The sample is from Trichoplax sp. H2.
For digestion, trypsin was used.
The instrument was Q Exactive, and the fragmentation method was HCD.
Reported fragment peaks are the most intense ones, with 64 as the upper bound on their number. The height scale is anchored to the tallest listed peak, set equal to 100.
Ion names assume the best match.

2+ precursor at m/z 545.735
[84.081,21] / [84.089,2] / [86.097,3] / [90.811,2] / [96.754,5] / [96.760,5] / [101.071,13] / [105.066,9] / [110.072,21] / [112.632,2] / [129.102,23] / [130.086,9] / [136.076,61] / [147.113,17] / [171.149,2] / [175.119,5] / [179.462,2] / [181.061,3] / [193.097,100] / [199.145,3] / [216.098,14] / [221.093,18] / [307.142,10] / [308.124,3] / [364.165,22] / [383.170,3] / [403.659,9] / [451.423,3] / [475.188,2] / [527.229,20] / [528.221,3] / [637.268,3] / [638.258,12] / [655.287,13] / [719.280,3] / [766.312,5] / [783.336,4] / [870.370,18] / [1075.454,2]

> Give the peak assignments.
m/z 84.081: immonium K-17
m/z 101.071: immonium Q
m/z 129.102: y1-18
m/z 130.086: y1-17
m/z 136.076: immonium Y
m/z 147.113: y1
m/z 193.097: a2
m/z 216.098: SQ internal
m/z 221.093: b2
m/z 307.142: y2
m/z 308.124: b3
m/z 364.165: y3
m/z 527.229: y4
m/z 638.258: y5-17
m/z 655.287: y5
m/z 766.312: b7-18
m/z 783.336: y6
m/z 870.370: y7

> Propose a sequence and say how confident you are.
{"GYSQQYGC[Carbamidomethyl]K": 0.99}